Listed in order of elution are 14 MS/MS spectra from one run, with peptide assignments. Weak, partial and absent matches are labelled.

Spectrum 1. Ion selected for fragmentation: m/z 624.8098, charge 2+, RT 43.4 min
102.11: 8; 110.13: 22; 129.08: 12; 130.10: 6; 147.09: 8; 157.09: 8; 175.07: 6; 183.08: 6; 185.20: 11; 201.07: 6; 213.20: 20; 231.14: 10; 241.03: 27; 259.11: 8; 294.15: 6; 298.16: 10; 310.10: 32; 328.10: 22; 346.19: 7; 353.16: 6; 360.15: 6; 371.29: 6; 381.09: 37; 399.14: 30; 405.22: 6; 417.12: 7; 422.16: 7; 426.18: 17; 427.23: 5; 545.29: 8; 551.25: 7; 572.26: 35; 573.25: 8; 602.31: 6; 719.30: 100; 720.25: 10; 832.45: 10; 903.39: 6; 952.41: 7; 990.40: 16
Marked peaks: 719.30 [y6]; 399.14 [b4-H2O]; 241.03 [b2-H2O]; 328.10 [b3-H2O]; 990.40 [y9]; 129.08 [y1-H2O]; 231.14 [a2]; 832.45 [y7]; 720.25 [y6+i]; 147.09 [y1]; 259.11 [b2]; 102.11 [a1]; 417.12 [b4]; 346.19 [b3]; 422.16 [y3]; 551.25 [y4]; 360.15 [y6²⁺]; 294.15 [y2]; 405.22 [y3-NH3]; 903.39 [y8]
What it could be:
* [Acetyl]-SESAIPAEQFK	strong
Monoisotopic mass: 1247.6034 Da

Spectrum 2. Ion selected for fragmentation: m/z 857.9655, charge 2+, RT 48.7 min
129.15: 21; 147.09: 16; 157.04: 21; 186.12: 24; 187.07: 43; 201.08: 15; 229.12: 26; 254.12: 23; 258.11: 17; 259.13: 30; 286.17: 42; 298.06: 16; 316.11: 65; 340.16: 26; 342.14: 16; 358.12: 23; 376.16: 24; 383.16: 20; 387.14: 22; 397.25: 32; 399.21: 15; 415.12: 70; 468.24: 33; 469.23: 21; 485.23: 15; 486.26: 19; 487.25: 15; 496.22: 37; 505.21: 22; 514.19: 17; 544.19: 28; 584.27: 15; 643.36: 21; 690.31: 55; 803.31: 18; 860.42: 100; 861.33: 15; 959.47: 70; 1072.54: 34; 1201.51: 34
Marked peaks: 860.42 [y7]; 959.47 [y8]; 415.12 [b4]; 690.31 [y5]; 286.17 [b3]; 496.22 [b5-H2O]; 1201.51 [y10]; 1072.54 [y9]; 397.25 [b4-H2O]; 376.16 [y3]; 358.12 [y3-H2O]; 505.21 [y4]; 387.14 [a4]; 157.04 [b2]; 643.36 [b6]; 486.26 [a5]; 803.31 [y6]; 514.19 [b5]; 258.11 [a3 or y2-NH3]; 147.09 [y1]; 861.33 [y7+i]
What it could be:
* VGEEVEIVGIK[Carbamidomethyl]ETQK	moderate

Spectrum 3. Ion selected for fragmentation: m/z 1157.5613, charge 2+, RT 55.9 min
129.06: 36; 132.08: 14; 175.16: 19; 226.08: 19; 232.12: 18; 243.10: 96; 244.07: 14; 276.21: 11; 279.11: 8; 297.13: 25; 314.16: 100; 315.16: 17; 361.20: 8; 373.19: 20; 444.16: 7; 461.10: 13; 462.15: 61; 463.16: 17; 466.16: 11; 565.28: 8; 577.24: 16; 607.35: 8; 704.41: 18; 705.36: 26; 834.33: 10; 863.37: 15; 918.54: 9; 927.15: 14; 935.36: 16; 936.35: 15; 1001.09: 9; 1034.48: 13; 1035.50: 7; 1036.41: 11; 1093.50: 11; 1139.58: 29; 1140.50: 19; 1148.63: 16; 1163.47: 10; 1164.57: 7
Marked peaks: 314.16 [b3]; 243.10 [b2]; 462.15 [y4]; 705.36 [y6]; 297.13 [b3-NH3]; 175.16 [y1]; 226.08 [b2-NH3]; 704.41 [b6]; 232.12 [y2]; 463.16 [y4+i]; 577.24 [y5]; 935.36 [y8]; 863.37 [y15²⁺]; 927.15 [y16²⁺]; 1034.48 [y9]; 461.10 [b4]; 834.33 [y7]; 1163.47 [y10]; 361.20 [y3]; 1164.57 [y10+i]; 1035.50 [y9+i]
What it could be:
* NQAFKN[Deamidated]GEFIEVTEKDTEGR with an M+1 precursor	moderate
* NQAFKNGEFIEVTEKDTEGR with an M+2 precursor	very weak

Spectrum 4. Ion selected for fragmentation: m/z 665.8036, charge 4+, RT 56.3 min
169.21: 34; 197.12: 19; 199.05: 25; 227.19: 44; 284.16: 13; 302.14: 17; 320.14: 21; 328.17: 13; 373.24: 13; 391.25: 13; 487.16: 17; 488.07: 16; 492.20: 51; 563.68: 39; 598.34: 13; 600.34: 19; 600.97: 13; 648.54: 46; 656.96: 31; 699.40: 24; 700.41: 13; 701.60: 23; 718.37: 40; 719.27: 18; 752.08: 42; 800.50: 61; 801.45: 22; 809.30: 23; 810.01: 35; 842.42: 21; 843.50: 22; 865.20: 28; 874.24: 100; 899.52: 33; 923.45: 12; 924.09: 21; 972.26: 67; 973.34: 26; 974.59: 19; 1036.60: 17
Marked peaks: 874.24 [y15²⁺]; 972.26 [y17²⁺]; 800.50 [y7]; 492.20 [b4]; 648.54 [y17³⁺]; 752.08 [y13²⁺]; 718.37 [b6]; 899.52 [y8]; 699.40 [y6]; 701.60 [y12²⁺]; 801.45 [y7+i]; 320.14 [b2]; 600.34 [y10²⁺]; 719.27 [b6+i]; 1036.60 [y9]; 302.14 [b2-H2O]; 391.25 [b3]; 598.34 [y5]; 700.41 [y6+i]; 373.24 [b3-H2O]; 923.45 [y16²⁺]
What it could be:
* W[Dioxidation]TATPEPVEDTSDYHVTTSQHAR	strong
Monoisotopic mass: 2659.1787 Da

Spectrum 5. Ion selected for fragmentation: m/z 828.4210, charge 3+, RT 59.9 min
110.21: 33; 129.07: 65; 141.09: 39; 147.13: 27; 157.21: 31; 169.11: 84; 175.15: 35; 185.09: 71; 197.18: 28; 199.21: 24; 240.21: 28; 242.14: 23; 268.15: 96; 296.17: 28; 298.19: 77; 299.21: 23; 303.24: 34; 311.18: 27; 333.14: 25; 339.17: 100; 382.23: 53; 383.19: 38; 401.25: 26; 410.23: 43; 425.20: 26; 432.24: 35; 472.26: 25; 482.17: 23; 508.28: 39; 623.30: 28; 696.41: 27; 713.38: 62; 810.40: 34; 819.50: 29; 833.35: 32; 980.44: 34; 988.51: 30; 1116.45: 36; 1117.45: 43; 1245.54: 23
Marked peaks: 339.17 [b4]; 268.15 [b3]; 169.11 [b2]; 129.07 [y1-H2O]; 410.23 [b5]; 508.28 [y4]; 141.09 [a2]; 980.44 [b11]; 810.40 [b9]; 110.21 [imm. H]; 833.35 [y7]; 988.51 [b21²⁺]; 240.21 [a3]; 696.41 [y6]; 147.13 [y1]; 311.18 [a4]
What it could be:
* APVAAPSQ[Deamidated]SVATGAVNDIHTSPYTK	weak
* APVAAPSQSVATGAVN[Deamidated]DIHTSPYTK	very weak

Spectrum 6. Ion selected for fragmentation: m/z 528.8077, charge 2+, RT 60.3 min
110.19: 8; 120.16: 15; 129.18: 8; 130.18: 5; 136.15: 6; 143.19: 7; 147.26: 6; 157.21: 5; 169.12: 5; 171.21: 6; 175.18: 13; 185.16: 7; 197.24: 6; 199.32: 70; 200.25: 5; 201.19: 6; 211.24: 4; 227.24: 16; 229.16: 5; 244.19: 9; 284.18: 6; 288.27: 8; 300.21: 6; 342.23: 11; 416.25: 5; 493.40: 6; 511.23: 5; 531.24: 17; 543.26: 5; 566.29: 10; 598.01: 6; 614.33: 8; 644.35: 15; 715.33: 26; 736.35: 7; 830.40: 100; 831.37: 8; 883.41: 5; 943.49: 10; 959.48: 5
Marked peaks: 830.40 [y7]; 199.32 [a2]; 715.33 [y6]; 531.24 [y4]; 227.24 [b2]; 644.35 [y5]; 175.18 [y1]; 342.23 [b3]; 943.49 [y8]; 288.27 [y2]; 831.37 [y7+i]; 157.21 [y1-H2O]; 416.25 [y3]
What it could be:
* LIDAIN[Deamidated]QLR	strong
* LIDAINQ[Deamidated]LR	very weak
Monoisotopic mass: 1055.5975 Da

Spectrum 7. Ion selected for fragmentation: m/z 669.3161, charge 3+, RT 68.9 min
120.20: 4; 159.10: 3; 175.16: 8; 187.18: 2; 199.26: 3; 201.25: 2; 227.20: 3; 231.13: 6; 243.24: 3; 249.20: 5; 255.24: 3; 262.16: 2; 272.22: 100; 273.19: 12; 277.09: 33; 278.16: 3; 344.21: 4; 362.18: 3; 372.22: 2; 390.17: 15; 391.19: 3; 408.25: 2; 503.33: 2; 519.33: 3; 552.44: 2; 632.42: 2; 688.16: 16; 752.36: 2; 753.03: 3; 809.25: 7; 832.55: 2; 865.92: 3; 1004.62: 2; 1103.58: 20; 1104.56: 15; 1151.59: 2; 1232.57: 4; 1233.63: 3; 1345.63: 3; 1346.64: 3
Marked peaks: no assignments
What it could be: no confident match

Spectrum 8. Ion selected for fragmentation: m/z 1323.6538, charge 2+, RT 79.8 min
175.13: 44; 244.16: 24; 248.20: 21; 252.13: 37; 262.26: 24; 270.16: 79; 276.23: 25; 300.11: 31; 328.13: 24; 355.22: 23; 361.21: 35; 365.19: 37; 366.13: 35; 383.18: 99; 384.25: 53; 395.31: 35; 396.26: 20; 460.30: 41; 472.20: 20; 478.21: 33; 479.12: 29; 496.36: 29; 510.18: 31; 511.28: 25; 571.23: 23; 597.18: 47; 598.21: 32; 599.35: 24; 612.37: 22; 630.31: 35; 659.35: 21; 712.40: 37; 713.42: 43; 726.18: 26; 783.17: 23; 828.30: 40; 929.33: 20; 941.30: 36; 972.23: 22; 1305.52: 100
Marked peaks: 175.13 [y1]; 460.30 [y4]; 941.30 [b10-NH3]; 630.31 [y6]; 361.21 [y3]; 328.13 [b4]; 262.26 [y2]; 244.16 [y2-H2O]; 783.17 [b8-NH3]; 612.37 [y6-H2O]
What it could be:
* AAGQMVNQGTPMSGVEDQTIAVVVSR with an M+1 precursor	weak
* AAGQMVN[Deamidated]QGTPMSGVEDQTIAVVVSR	very weak
* AAGQMVNQ[Deamidated]GTPMSGVEDQTIAVVVSR	very weak
Protein: Uncharacterized protein (SPN3US_0227, G5DEX0)

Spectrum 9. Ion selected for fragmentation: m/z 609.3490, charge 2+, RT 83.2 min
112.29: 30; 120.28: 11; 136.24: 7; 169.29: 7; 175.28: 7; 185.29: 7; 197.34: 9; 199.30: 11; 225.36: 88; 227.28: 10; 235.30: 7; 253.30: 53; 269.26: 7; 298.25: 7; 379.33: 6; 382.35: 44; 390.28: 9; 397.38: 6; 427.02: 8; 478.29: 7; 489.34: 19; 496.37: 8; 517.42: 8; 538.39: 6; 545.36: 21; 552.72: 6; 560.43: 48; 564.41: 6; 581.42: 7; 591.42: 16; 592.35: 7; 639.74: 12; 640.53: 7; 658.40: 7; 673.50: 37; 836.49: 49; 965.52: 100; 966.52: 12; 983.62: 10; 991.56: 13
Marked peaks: no assignments
What it could be: none found

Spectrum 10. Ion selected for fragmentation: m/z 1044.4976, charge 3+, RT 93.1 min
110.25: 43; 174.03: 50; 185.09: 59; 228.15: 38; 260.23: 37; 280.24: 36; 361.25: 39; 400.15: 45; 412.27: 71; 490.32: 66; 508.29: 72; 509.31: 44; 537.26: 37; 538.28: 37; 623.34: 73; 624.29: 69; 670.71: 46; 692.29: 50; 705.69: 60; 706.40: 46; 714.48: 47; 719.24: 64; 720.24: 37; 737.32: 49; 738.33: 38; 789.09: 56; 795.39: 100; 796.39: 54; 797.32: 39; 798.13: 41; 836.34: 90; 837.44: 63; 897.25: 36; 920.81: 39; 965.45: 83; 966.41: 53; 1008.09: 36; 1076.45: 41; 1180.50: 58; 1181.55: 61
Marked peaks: 795.39 [y7]; 836.34 [b7]; 965.45 [y9]; 623.34 [y5]; 508.29 [y4]; 1180.50 [y11]; 796.39 [y7+i]; 966.41 [y9+i]; 737.32 [b6]; 714.48 [b12²⁺]; 670.71 [b11²⁺]; 400.15 [b3]; 110.25 [imm. H]; 361.25 [y3]; 738.33 [y6]; 537.26 [b4]; 260.23 [y2]
What it could be:
* FDHHSIVGDNW[Dioxidation]SPSLNLSQGLGDDFTLK	strong
Monoisotopic mass: 3130.4632 Da

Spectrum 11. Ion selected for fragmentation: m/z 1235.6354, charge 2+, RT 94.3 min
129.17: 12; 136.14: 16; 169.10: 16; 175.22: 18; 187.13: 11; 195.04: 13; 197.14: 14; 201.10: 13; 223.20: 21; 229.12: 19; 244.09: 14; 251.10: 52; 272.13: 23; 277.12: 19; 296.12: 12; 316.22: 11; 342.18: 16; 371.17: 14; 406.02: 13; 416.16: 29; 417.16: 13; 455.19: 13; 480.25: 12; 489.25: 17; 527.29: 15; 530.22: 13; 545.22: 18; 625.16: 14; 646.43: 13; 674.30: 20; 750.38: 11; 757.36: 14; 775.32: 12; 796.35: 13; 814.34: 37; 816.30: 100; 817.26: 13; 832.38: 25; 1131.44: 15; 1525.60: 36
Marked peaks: 816.30 [y7]; 251.10 [b2-H2O]; 814.34 [b7-H2O]; 1525.60 [y14]; 416.16 [b3]; 832.38 [b7]; 674.30 [b5]; 229.12 [y2-NH3]; 175.22 [y1]; 545.22 [b4]; 527.29 [b4-H2O]; 1131.44 [y10]; 757.36 [b6-H2O]; 646.43 [a5]; 817.26 [y7+i]; 775.32 [b6]
What it could be:
* [Acetyl]-LLM[Oxidation]EETGIPVVVAEDPLTC[Carbamidomethyl]VAR	weak

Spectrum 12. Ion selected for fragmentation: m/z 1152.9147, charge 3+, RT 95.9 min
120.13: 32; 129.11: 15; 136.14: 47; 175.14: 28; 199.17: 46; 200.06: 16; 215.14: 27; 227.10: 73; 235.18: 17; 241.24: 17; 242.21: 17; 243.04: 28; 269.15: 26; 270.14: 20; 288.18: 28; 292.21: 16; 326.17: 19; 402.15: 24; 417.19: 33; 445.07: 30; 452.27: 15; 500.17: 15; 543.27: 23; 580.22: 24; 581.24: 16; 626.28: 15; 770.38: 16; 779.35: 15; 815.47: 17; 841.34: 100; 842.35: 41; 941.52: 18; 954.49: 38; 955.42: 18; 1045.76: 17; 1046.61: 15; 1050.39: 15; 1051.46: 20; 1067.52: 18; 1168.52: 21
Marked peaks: 841.34 [y7]; 227.10 [b2]; 199.17 [a2]; 842.35 [y7+i]; 954.49 [y8]; 417.19 [y3]; 288.18 [y2]; 175.14 [y1]; 543.27 [b5]; 1168.52 [y10]; 326.17 [b3]; 1067.52 [y9]; 955.42 [y8+i]; 770.38 [b7]
What it could be:
* ILVC[Carbamidomethyl]GLNPHAGEGGHMGTEEIDTIIPVLDELR with an M+1 precursor	moderate
* ILVC[Carbamidomethyl]GLN[Deamidated]PHAGEGGHMGTEEIDTIIPVLDELR	very weak

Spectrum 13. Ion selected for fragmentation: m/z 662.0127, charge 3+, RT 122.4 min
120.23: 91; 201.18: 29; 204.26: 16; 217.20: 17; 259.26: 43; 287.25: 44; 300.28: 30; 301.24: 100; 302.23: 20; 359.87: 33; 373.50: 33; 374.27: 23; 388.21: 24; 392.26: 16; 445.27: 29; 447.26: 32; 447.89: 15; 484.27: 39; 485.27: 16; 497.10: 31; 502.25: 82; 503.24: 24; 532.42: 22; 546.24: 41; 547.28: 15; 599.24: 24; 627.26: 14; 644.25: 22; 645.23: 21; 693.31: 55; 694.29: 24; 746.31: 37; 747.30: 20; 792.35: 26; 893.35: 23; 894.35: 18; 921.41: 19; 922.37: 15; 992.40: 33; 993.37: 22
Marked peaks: 301.24 [y3]; 120.23 [imm. F]; 502.25 [b4]; 693.31 [y7]; 287.25 [b2]; 259.26 [a2]; 546.24 [y6]; 484.27 [b4-H2O]; 746.31 [b6]; 992.40 [y10 or b8]; 447.26 [b7²⁺]; 497.10 [y10²⁺]; 300.28 [b5²⁺]; 445.27 [y5]; 792.35 [y8]; 503.24 [b4+i]; 694.29 [y7+i]; 599.24 [b5]; 388.21 [y4]; 893.35 [b7]; 532.42 [b9²⁺]; 747.30 [b6+i]; 921.41 [y9]; 485.27 [b4-H2O+i]; 547.28 [y6+i]
What it could be:
* [Delta:H(2)C(2)]-FLSQPFFVAEVFTGSPGK	strong
Monoisotopic mass: 1983.0142 Da

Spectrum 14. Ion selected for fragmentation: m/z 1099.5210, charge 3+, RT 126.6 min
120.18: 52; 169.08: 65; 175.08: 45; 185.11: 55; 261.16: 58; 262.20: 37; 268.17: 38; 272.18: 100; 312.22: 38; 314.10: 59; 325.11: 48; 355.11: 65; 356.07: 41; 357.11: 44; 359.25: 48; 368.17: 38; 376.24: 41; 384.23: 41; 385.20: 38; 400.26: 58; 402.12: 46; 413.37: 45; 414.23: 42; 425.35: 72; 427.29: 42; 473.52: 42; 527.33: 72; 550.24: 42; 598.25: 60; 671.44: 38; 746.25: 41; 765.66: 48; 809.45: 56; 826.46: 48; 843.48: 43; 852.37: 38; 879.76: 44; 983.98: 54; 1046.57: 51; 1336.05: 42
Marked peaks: 272.18 [y2]; 175.08 [y1]; 671.44 [b7]
What it could be:
* TVGRVSAYEAADDGLNM[Oxidation]TWAPMVDVSRDPR with an M+1 precursor	very weak
* TVGRVSAYEAADDGLNMTWAPM[Oxidation]VDVSRDPR with an M+1 precursor	very weak

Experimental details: The sample derives from Salmonella phage SPN3US. Recorded for this sample: material: cells; medium: M9CA medium with glucose. enzyme=trypsin. Spectrometer: Orbitrap Fusion Lumos. Fragment masses are of low resolution, good to about 0.5 m/z.